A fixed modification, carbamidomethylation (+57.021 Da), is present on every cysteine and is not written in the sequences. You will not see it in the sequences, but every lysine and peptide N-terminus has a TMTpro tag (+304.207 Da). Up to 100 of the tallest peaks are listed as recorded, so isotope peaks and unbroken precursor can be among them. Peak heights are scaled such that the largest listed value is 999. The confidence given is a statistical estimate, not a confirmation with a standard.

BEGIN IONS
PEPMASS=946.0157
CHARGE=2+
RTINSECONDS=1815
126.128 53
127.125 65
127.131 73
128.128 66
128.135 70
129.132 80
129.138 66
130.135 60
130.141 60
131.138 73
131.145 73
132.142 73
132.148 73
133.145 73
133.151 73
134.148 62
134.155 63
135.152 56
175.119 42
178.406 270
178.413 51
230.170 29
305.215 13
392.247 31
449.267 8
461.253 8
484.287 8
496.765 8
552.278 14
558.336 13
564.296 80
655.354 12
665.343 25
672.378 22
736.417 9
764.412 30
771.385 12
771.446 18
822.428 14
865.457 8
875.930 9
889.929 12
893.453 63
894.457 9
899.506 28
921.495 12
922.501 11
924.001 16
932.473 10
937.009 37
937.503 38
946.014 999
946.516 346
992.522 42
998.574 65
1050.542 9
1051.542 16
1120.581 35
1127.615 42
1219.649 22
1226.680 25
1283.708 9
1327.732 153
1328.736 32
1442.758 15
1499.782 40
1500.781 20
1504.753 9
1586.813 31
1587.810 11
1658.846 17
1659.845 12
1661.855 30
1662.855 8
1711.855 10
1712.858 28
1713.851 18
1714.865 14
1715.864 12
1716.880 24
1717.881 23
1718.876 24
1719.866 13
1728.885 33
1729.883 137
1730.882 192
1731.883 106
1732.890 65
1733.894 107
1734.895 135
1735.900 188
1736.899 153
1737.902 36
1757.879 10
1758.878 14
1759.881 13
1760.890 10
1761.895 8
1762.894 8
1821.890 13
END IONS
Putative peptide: SGDTVEVQVNGNLVR
Reliability: almost certain, 99%
Could also be: none close
Theoretical neutral mass: 1890.0131 Da
Matched intensity: 64%
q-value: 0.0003
Observed mass: 1890.017 Da
Order not shown by the fragments: G11-N12, L13-V14
Interpreted peaks: [(175.119, "y1 +R"), (558.336, "y5"), (672.378, "y6 +N"), (771.446, "y7 +V"), (899.506, "y8 +Q"), (998.574, "y9 +V"), (1127.615, "y10 +E"), (1226.680, "y11 +V"), (1327.732, "y12 +T"), (1442.758, "y13 +D"), (1499.782, "y14 +G"), (392.247, "b1 +S"), (449.267, "b2 +G"), (564.296, "b3 +D"), (665.343, "b4 +T"), (764.412, "b5 +V"), (893.453, "b6 +E"), (992.522, "b7 +V"), (1120.581, "b8 +Q"), (1219.649, "b9 +V"), (1504.753, "b12 +NGN"), (484.287, "y4-NH3"), (655.354, "y6-NH3"), (736.417, "a5"), (865.457, "a6"), (937.009, "prec-H2O^2"), (946.014, "prec^2"), (305.215, "intact tag"), (126.128, "reporter ion"), (127.125, "reporter ion"), (127.131, "reporter ion"), (128.128, "reporter ion"), (128.135, "reporter ion"), (129.132, "reporter ion"), (129.138, "reporter ion"), (130.135, "reporter ion"), (130.141, "reporter ion"), (131.138, "reporter ion"), (131.145, "reporter ion"), (132.142, "reporter ion"), (132.148, "reporter ion"), (133.145, "reporter ion"), (133.151, "reporter ion"), (134.148, "reporter ion"), (134.155, "reporter ion"), (135.152, "reporter ion"), (894.457, "b6 iso1"), (937.503, "prec-H2O^2 iso1"), (946.516, "prec^2 iso1"), (1328.736, "y12 iso1"), (1500.781, "y14 iso1")]

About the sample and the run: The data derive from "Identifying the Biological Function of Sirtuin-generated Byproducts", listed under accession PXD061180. This one is from Homo sapiens. The sample: strain: HCT116; material: cell lysate; extract: soluble fraction after 48-58 °C heat gradient; multiplexed treatments: water control, O-acetyl-ADP-ribose, ADP-ribose, nicotinamide, NAD, AMP (1 mM each). Cleavage enzyme: trypsin. The fragmentation method was HCD, and the measurements were made on Orbitrap Fusion Lumos.